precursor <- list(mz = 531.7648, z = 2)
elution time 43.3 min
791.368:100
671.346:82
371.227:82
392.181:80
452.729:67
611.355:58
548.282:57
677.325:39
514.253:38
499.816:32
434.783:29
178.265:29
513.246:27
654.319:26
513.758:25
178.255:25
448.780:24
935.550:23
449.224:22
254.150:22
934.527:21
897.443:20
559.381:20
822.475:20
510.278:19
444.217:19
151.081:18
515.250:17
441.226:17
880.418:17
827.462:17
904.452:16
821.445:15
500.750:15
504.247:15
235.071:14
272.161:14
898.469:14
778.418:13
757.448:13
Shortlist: {"GTINERPEF": "secure"}
Mods: none
Elemental formula: C46H71N13O16
Calculated mass: 1061.5142 Da
Intensity explained: 49%
Organism: Homo sapiens
Neutral mass: 1061.515 Da
Stretches of unproven order: G1-T2, P7-E8
Ion assignments:
b3-H2O 254.15
b3 272.16
y3 392.18
y7-NH3(2+) 444.22
b8(2+) 449.22
y7(2+) 452.73
b5 515.25
y4 548.28
b6-NH3 654.32
b6 671.35
y5 677.33
y6 791.37
b8-NH3 880.42
b8 897.44
y7 904.45

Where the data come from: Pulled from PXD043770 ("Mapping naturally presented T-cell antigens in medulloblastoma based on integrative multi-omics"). The sample material stems from Homo sapiens. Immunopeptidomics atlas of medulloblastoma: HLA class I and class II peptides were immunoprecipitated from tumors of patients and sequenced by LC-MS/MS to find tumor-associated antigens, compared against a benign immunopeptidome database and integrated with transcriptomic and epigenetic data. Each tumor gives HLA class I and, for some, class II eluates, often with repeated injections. These are peptides measured without any protease digest. Fragmentation was carried out by CID, with Orbitrap Fusion Lumos as the instrument.